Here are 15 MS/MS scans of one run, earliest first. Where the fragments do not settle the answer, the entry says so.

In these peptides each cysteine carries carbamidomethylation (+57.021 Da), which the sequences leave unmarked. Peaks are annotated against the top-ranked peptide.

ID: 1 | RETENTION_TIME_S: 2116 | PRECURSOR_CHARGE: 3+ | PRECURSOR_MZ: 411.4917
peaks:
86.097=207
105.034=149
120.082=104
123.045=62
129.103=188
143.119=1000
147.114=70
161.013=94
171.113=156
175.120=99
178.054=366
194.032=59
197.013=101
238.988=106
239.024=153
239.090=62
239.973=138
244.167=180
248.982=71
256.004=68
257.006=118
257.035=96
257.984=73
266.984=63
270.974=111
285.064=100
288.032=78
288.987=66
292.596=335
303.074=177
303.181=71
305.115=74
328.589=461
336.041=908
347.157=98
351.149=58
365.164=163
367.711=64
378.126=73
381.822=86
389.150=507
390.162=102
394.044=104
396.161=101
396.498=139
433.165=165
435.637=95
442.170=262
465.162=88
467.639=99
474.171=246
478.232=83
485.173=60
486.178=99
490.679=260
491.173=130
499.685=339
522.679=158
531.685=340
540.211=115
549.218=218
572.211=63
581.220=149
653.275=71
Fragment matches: 129.103 y1-H2O, 143.119 a2, 147.114 y1, 171.113 b2, 244.167 y2, 390.162 parent-CH4SO 3+, 442.170 y8-CH4SO 2+, 465.162 y8-H2O 2+, 474.171 y8 2+, 478.232 y4, 499.685 y9-CH4SO 2+, 522.679 y9-H2O 2+, 531.685 y9 2+, 549.218 y10-CH4SO 2+, 572.211 y10-H2O 2+, 581.220 y10 2+
Hits:
#1 AVDCGDVSM[Oxidation]PK and a calcium ion in place of two protons (+37.947 Da), position not fixed by the fragments 90%

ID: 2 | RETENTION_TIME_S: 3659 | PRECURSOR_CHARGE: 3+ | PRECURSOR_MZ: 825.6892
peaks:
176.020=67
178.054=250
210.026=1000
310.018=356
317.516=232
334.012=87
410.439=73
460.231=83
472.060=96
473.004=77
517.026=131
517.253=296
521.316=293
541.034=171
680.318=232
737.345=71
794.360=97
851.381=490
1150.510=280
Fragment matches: 460.231 y6, 517.253 y7, 680.318 y8, 737.345 y9, 794.360 y10, 851.381 y11, 1150.510 y15
Hits:
#1 GQGGDAGYGGGQVGYGGGQGGGYGGGGGGR picked at isotope +1 60%

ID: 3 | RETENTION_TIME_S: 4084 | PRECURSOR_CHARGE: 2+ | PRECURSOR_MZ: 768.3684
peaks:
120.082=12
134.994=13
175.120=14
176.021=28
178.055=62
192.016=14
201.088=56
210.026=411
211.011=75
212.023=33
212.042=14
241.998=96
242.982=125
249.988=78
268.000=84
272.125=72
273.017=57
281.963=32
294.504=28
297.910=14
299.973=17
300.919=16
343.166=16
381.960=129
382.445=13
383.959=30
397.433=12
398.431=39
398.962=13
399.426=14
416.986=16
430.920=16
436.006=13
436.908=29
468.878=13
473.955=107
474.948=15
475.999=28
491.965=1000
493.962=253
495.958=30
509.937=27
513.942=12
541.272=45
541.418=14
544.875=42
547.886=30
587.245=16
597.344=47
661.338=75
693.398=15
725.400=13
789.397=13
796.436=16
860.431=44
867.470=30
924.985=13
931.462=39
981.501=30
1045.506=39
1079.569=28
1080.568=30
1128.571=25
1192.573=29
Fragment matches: 120.082 imm F, 175.120 y1, 201.088 b2, 272.125 b3, 343.166 b4, 587.245 b6-NH3, 661.338 y5, 725.400 y6-CH4SO, 789.397 y6, 796.436 y7-CH4SO, 860.431 y7, 867.470 y8-CH4SO, 931.462 y8, 1045.506 y9, 1192.573 y10
Hits:
#1 AEAAFNAAQPELM[Oxidation]R picked at isotope +1 90%
Theoretical neutral mass: 1533.7246 Da

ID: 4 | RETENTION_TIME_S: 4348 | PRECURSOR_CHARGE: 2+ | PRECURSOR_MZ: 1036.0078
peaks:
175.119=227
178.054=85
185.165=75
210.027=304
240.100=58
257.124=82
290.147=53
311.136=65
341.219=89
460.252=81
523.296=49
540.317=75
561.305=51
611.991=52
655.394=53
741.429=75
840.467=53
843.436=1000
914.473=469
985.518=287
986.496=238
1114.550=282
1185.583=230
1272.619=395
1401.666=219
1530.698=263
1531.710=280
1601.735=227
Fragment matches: 175.119 y1, 185.165 a2, 257.124 int. QQ, 290.147 y2, 341.219 b3, 460.252 y4, 523.296 b5-NH3, 540.317 b5, 561.305 y5, 843.436 y8, 914.473 y9, 985.518 y10, 1114.550 y11, 1185.583 y12, 1272.619 y13, 1401.666 y14, 1530.698 y15, 1531.710 y15 13C, 1601.735 y16
Hits:
#1 LVQQAEESAEAAPNATGIDR picked at isotope +1 99%
Theoretical neutral mass: 2069.0025 Da

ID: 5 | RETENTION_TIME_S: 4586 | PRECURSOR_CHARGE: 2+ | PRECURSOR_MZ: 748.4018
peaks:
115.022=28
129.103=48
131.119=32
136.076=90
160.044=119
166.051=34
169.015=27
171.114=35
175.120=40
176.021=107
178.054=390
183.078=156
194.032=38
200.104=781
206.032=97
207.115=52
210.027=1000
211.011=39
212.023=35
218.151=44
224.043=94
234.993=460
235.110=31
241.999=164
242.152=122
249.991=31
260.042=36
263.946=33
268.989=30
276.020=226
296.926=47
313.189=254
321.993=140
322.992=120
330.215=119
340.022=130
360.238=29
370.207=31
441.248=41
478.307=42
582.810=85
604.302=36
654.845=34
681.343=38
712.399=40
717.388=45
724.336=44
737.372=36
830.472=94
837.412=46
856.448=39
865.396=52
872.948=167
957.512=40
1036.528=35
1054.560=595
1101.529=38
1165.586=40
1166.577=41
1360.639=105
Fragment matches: 136.076 imm Y, 175.120 y1, 207.115 a2, 235.110 b2, 360.238 y3, 604.302 y5, 717.388 y6, 830.472 y7
Hits:
#1 AYDTTLLIEDGKR picked at isotope +1 30%

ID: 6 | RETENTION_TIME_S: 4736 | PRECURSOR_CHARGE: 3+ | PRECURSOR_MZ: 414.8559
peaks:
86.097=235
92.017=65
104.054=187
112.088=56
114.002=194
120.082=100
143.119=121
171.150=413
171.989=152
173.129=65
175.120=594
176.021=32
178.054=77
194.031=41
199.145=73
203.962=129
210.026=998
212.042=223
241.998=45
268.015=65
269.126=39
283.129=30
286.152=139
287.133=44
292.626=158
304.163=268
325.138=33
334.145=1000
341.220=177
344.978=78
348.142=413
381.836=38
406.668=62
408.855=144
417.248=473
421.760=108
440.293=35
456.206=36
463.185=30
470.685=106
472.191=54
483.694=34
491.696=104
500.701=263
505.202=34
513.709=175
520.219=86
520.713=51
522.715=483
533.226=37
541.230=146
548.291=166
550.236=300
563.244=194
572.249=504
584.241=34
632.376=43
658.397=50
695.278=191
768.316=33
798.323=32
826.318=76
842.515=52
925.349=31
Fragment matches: 86.097 imm L/I, 104.054 imm M, 112.088 imm R-NH3, 171.150 a2, 175.120 y1, 199.145 b2, 286.152 y2-H2O, 287.133 y2-NH3, 304.163 y2, 381.836 y9 3+, 406.668 y6 2+, 408.855 parent-H2O 3+, 417.248 y3, 463.185 y7-H2O 2+, 472.191 y7 2+, 513.709 y8-H2O 2+, 522.715 y8 2+, 548.291 y4, 563.244 y9-H2O 2+, 572.249 y9 2+, 695.278 b6, 798.323 a7, 826.318 b7
Hits:
#1 VVTMPEMIER, carrying a calcium ion in place of two protons (+37.947 Da) at an undetermined site 90%

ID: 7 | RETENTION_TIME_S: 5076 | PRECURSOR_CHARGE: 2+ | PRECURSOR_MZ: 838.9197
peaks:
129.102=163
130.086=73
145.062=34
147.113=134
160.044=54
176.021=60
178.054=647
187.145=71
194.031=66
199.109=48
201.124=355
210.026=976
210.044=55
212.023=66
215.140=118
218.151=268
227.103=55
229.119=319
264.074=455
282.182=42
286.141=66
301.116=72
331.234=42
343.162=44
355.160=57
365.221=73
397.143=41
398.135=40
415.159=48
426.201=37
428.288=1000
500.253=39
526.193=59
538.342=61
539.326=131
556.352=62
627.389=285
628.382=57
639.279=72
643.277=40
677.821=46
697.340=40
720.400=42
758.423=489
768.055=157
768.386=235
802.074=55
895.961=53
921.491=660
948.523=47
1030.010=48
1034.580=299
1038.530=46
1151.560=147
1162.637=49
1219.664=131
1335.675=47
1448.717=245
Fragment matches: 129.102 y1-H2O, 130.086 y1-NH3, 147.113 y1, 201.124 a2, 218.151 y2, 229.119 b2, 282.182 int. PLA, 286.141 b3, 301.116 int. N[Deamidated]GQ, 331.234 y3, 343.162 b4, 428.288 y4, 539.326 y5-NH3, 556.352 y5, 627.389 y6, 643.277 b7, 758.423 y7, 921.491 y8, 1034.580 y9, 1162.637 y10, 1219.664 y11, 1448.717 y14
Hits:
#1 VEGGN[Deamidated]GQLYMAQPLAK 90%
Theoretical neutral mass: 1675.8240 Da
Mass error: +0.5 ppm

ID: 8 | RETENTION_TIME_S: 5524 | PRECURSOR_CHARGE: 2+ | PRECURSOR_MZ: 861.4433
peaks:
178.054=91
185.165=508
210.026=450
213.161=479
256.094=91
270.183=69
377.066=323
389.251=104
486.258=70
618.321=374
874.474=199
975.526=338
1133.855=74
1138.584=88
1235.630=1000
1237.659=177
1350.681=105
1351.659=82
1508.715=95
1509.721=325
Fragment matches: 185.165 a2, 213.161 b2, 270.183 b3, 389.251 y3, 486.258 b5, 618.321 y10 2+, 874.474 y7, 975.526 y8, 1138.584 y9, 1235.630 y10, 1350.681 y11, 1508.715 y13, 1509.721 y13 13C
Hits:
#1 VLGTDPYTNEEITLR picked at isotope +1 99%
Theoretical neutral mass: 1719.8679 Da

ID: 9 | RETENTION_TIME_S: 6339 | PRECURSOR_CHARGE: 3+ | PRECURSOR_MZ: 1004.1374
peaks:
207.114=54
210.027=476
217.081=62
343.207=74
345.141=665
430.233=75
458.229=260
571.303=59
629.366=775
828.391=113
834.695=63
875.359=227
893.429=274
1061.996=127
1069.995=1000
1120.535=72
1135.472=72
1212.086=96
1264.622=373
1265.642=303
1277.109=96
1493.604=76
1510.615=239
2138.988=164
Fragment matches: 217.081 b2, 345.141 b3, 430.233 a4, 458.229 b4, 571.303 b5, 629.366 y6, 1069.995 y20 2+, 1264.622 y11, 1277.109 y24 2+, 2138.988 y20
Hits:
#1 TDQILN[Deamidated]SVPGADNSGFEPYPYDPEGAKK 85%
Theoretical neutral mass: 3009.3880 Da
Mass error: +0.8 ppm

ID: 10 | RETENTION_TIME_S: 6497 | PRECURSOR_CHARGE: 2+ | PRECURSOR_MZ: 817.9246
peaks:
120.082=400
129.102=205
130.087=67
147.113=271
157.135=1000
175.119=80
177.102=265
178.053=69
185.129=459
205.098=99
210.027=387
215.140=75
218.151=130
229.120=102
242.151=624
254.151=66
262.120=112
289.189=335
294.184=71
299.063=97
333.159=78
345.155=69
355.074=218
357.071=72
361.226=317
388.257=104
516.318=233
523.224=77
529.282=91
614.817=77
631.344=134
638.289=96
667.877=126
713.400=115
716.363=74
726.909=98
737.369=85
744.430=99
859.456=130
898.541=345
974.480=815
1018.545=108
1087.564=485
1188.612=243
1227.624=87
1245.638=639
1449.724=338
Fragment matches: 120.082 imm F, 129.102 y1-H2O, 130.087 y1-NH3, 147.113 y1, 157.135 a2, 177.102 int. GF-CO, 185.129 b2, 205.098 int. GF, 215.140 int. TI, 218.151 y2, 229.120 int. ID, 242.151 b3, 262.120 int. GFG, 289.189 y3, 388.257 y4, 516.318 y5, 529.282 b6-H2O, 631.344 y6, 716.363 y14-H2O 2+, 744.430 y7, 859.456 y8, 974.480 y9, 1087.564 y10, 1188.612 y11, 1227.624 y12-H2O, 1245.638 y12, 1449.724 y14
Hits:
#1 AIGFGTIDDIDQVAAK picked at isotope +1 99%
Theoretical neutral mass: 1632.8359 Da

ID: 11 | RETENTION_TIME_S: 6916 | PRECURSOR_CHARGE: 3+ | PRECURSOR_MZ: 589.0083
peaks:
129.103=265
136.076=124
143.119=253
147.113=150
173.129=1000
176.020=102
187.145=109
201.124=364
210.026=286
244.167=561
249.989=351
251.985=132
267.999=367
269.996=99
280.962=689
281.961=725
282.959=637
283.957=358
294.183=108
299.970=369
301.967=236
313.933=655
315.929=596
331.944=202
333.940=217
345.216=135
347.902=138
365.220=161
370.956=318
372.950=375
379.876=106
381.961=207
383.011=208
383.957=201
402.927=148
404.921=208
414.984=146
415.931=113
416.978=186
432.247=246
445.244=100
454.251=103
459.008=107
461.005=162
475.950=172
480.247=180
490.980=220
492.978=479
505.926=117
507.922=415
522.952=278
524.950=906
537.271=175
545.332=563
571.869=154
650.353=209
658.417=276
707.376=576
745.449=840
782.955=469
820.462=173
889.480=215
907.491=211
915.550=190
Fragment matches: 129.103 y1-H2O, 147.113 y1, 173.129 a2, 201.124 b2, 244.167 y2, 294.183 int. PPV, 345.216 y3, 365.220 int. PPVA, 432.247 y4, 480.247 int. PPVAN[Deamidated], 537.271 int. PPVAN[Deamidated]G, 545.332 y5, 658.417 y6, 745.449 y7, 782.955 y16 2+, 889.480 b10-H2O, 907.491 b10, 915.550 y9
Hits:
#1 SIPPVAN[Deamidated]GLGISILSTPK 90%
Theoretical neutral mass: 1764.0033 Da
Mass error: -0.1 ppm

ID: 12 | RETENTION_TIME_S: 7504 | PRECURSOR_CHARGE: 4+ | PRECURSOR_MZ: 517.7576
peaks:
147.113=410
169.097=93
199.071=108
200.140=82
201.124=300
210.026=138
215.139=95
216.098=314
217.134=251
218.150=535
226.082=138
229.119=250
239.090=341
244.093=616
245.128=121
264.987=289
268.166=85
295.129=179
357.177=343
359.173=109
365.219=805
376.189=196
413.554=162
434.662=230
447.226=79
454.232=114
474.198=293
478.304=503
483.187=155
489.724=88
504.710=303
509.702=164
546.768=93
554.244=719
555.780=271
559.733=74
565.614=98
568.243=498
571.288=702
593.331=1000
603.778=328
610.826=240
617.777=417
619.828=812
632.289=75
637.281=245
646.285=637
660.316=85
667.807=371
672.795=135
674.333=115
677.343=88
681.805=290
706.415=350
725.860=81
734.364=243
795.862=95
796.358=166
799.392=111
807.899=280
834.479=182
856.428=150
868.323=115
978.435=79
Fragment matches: 147.113 y1, 200.140 y2-H2O, 201.124 y2-NH3, 216.098 a2, 218.150 y2, 226.082 b2-H2O, 244.093 b2, 268.166 int. PAV, 357.177 b3, 359.173 int. PFN, 365.219 y3, 376.189 int. DIF, 447.226 int. DIFA, 454.232 b4, 478.304 y4, 593.331 y5, 677.343 y13 2+, 706.415 y6, 734.364 y14 2+, 799.392 y15-NH3 2+, 807.899 y15 2+, 834.479 y8, 856.428 y16 2+, 868.323 b7
Hits:
#1 NEIPFNDPAVVGALDIFAK with a calcium ion in place of two protons (+37.947 Da); the site is not settled 90%

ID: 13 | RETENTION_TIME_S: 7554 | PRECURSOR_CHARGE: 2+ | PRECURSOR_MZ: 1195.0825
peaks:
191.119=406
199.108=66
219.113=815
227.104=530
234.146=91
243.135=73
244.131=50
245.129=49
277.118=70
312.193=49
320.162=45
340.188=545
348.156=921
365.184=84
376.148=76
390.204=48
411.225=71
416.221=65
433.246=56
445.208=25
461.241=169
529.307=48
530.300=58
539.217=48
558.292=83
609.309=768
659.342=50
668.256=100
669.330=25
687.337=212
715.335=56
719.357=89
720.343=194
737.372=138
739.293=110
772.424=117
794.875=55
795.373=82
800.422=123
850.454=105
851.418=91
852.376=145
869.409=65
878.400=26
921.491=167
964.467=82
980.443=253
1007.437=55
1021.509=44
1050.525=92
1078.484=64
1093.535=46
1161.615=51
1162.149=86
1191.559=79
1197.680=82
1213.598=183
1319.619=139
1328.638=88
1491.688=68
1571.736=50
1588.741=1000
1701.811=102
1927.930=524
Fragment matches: 191.119 a2, 199.108 int. PE-CO, 219.113 b2, 227.104 int. PE, 234.146 y2, 243.135 int. EL, 245.129 int. PF, 277.118 int. FE, 320.162 a3, 340.188 int. ELP, 348.156 b3, 365.184 y3, 390.204 int. FEL, 433.246 a4, 461.241 b4, 530.300 a5, 539.217 int. PYDY, 558.292 b5, 609.309 y5, 659.342 a6, 668.256 int. PYDYE, 669.330 b6-H2O, 687.337 b6, 715.335 int. PELPYD, 719.357 y6-H2O, 720.343 y6-NH3, 737.372 y6, 739.293 int. PYDYEA, 772.424 a7, 794.875 y13 2+, 795.373 y13 2+ 13C, 800.422 b7, 850.454 y7, 851.418 y14 2+, 921.491 y8, 964.467 y16 2+, 1050.525 y9, 1213.598 y10, 1491.688 y12, 1588.741 y13, 1701.811 y14, 1927.930 y16
Hits:
#1 AFELPELPYDYEALQPFMSK picked at isotope +1 99%
Theoretical neutral mass: 2387.1395 Da

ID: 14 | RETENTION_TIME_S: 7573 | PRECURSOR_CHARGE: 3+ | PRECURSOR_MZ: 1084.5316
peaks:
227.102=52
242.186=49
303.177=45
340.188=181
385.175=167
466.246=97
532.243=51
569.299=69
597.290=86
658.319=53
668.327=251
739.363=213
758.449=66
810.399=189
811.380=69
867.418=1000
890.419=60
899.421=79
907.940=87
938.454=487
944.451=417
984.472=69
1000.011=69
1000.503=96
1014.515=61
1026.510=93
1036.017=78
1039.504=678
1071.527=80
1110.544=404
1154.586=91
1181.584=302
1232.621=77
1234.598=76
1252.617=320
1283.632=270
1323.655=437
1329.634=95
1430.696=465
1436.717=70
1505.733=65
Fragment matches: 303.177 y3, 340.188 int. PIE, 385.175 int. PSEA, 466.246 y4, 569.299 int. PSEAIA, 597.290 y5, 658.319 b6, 668.327 y6, 739.363 y7, 810.399 y8, 867.418 y9, 899.421 b17-NH3 2+, 907.940 b17 2+, 938.454 y10, 944.451 b9, 1000.011 b19 2+, 1026.510 b20-H2O 2+, 1039.504 y11, 1110.544 y12, 1154.586 b11, 1181.584 y13, 1234.598 y14-H2O, 1252.617 y14, 1283.632 b12, 1323.655 y15, 1430.696 b13, 1436.717 y16
Hits:
#1 TLRDGDASQPIEFPSEAIAAAATAGAAAMYAGR picked at isotope +1 99%
Theoretical neutral mass: 3249.5724 Da

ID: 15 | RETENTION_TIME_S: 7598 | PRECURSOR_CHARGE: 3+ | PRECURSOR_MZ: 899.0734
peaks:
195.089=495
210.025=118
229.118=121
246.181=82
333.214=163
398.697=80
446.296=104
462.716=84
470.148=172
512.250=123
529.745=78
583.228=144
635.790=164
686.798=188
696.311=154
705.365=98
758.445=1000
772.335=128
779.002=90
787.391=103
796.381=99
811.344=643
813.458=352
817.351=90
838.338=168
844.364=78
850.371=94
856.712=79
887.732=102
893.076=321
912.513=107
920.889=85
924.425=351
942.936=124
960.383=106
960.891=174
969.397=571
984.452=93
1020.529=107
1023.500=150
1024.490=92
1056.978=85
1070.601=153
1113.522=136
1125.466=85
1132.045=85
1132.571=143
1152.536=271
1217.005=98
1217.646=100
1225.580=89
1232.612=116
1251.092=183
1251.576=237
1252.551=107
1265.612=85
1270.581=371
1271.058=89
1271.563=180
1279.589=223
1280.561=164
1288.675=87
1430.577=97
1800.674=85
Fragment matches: 195.089 b2, 229.118 int. DI, 246.181 y2, 333.214 y3, 446.296 y4, 462.716 b8 2+, 470.148 b4, 512.250 b9 2+, 583.228 b5, 635.790 y11 2+, 696.311 b6, 758.445 y7, 772.335 y13 2+, 811.344 b7, 838.338 b14 2+, 893.076 parent-H2O 3+, 924.425 b8, 942.936 y16 2+, 960.383 b16-H2O 2+, 960.891 b16-H2O 2+ 13C, 969.397 b16 2+, 1020.529 y9, 1023.500 b9, 1056.978 y18 2+, 1113.522 y19 2+, 1125.466 b19 2+, 1152.536 b10, 1217.005 b21-NH3 2+, 1252.551 y11-H2O, 1265.612 b11, 1270.581 y11, 1271.058 y22-NH3 2+, 1271.563 y22-NH3 2+ 13C, 1279.589 y22 2+, 1430.577 y12
Hits:
#1 HGCDILDIVELCPDFDPSQISVK with a calcium ion in place of two protons (+37.947 Da); the site is not settled 90%

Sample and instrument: The proteins had been digested by trypsin. Measured on Q Exactive.